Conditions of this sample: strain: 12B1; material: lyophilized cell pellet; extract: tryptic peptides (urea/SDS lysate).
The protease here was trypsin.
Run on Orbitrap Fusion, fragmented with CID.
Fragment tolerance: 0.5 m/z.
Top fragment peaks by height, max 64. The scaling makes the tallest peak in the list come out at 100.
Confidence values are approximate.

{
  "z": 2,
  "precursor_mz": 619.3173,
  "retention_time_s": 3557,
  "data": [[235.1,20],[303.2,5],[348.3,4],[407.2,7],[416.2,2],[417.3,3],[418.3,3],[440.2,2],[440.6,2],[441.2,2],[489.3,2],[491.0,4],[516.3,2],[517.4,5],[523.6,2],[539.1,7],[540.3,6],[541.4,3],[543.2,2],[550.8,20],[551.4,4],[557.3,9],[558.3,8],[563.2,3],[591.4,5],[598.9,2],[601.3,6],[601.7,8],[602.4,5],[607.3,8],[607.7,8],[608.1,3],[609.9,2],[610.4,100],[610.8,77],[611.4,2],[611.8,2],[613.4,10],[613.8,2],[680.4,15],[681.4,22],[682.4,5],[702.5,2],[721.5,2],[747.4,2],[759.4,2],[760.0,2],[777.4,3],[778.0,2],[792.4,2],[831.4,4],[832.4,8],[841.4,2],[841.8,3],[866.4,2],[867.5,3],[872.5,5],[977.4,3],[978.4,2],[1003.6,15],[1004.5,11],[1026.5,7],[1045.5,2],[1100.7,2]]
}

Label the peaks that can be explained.
235.1: b2, 348.3: b3-H2O, 517.4: y4, 550.8: y9^2, 610.4: precursor-H2O^2, 721.5: b6, 759.4: y6, 872.5: y7, 1003.6: y8, 1004.5: y8+i, 1100.7: y9

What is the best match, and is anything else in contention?
HPMLIELNDR
Reliability: 95%

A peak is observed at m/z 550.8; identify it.
The peak at m/z 550.8 is the ion y9^2, which here means the last 9 residues (PMLIELNDR), charge 2+.

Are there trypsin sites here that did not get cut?
No, none.

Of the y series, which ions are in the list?
y4, y6, y7, y8 and y9.

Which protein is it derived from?
Histidine kinase/HSP90-like ATPase domain-containing protein (AB1Y20_016656, A0AB34ICA3), residues 695 to 704.